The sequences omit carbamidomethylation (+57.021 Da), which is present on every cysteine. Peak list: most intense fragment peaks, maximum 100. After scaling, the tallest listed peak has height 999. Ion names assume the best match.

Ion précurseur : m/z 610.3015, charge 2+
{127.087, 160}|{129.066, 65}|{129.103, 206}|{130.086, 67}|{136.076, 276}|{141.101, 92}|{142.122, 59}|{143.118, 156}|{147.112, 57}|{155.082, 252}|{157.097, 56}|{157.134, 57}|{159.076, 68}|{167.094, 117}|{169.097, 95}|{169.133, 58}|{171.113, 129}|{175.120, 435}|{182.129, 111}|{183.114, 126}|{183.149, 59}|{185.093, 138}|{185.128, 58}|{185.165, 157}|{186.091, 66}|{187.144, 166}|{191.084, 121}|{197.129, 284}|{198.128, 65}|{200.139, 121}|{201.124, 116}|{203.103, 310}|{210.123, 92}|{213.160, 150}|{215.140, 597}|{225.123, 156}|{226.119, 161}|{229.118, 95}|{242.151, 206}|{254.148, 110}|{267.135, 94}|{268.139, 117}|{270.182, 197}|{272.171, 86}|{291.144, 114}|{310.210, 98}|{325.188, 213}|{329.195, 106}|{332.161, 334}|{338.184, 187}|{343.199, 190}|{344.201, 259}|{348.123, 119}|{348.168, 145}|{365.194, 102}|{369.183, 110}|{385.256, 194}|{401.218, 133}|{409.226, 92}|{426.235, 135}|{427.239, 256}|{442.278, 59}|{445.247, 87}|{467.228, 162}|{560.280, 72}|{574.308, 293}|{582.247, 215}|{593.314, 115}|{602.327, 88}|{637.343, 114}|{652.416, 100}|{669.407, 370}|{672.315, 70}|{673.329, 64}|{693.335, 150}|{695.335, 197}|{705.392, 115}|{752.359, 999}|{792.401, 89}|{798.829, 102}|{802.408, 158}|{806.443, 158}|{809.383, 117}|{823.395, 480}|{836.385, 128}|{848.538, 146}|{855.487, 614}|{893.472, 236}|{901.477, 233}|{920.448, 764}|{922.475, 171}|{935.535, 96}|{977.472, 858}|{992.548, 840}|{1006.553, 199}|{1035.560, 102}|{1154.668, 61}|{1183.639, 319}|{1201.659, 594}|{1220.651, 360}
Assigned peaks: 175.12: y1 +R; 338.18: y2 +Y; 467.23: y3 +E; 582.25: y4 +D; 695.34: y5 +L; 348.17: y5 2+; 752.36: y6 +G; 823.40: y7 +A; 920.45: y8 +P; 977.47: y9 +G; 225.12: b2-H2O; 215.14: a2; 226.12: GPA internal; 242.15: AGL internal; 136.08: imm(Y)
Possible sequences: {"ELGPAGLDEYR": "confident"}
Modifications: none
Chemical formula: C53H82N14O19
Calculated monoisotopic mass: 1218.5881 Da
Backbone bonds with an ion: 9 of 10
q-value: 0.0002
Protein: Betaine aldehyde dehydrogenase (gbsA2, A0ABY3Z0N0)
Position in protein: 473-483
Species: Streptomyces rimosus
Precursor neutral mass: 1218.588 Da
Order not fixed by the main ion series: E1-L2

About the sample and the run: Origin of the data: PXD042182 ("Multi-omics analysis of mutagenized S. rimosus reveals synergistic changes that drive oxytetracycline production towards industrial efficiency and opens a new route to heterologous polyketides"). The material is from Streptomyces rimosus subsp. rimosus. Conditions of this sample: material: cells. Proteins were cut into peptides with trypsin. The instrument was Q Exactive HF. The software merged each recognised isotope cluster into one peak at charge 1.